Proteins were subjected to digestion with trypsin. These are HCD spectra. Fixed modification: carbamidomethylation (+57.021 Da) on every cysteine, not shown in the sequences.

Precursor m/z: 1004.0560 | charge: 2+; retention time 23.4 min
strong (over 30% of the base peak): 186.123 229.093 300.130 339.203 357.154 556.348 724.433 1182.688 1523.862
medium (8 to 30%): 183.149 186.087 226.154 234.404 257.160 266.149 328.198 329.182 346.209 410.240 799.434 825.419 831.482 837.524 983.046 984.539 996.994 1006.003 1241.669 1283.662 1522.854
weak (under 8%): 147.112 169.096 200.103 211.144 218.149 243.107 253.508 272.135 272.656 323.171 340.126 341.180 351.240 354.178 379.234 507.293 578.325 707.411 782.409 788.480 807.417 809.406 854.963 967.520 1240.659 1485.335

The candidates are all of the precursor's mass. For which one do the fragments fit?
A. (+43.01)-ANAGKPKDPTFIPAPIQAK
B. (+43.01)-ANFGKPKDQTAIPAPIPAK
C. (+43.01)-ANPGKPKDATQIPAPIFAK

Option: A; peptide: (+43.01)-ANAGKPKDPTFIPAPIQAK.

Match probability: 99%
Assigned peaks: y1 at 147.112, internal PA at 169.096, internal IP-CO at 183.149, internal NA at 186.087, internal GK at 186.123, internal QA at 200.103, internal IP at 211.144, y2 at 218.149, internal KP at 226.154, b2 at 229.093, internal NAG at 243.107, internal AGK at 257.160, internal PAP at 266.149, a3 at 272.135, b3 at 300.130, y3-H2O at 328.198, y3-NH3 at 329.182, internal PIQ at 339.203, b4-NH3 at 340.126, internal PKD at 341.180, y3 at 346.209, b4 at 357.154, internal IPAP at 379.234, internal APIQ at 410.240, internal PAPIQ at 507.293, y5 at 556.348, internal PAPIQA at 578.325, y7-NH3 at 707.411, y7 at 724.433, b8-H2O at 807.417, b8 at 825.419, y8 at 837.524, y11 at 1182.688, b12 at 1283.662, y14 at 1522.854, y14 isotope at 1523.862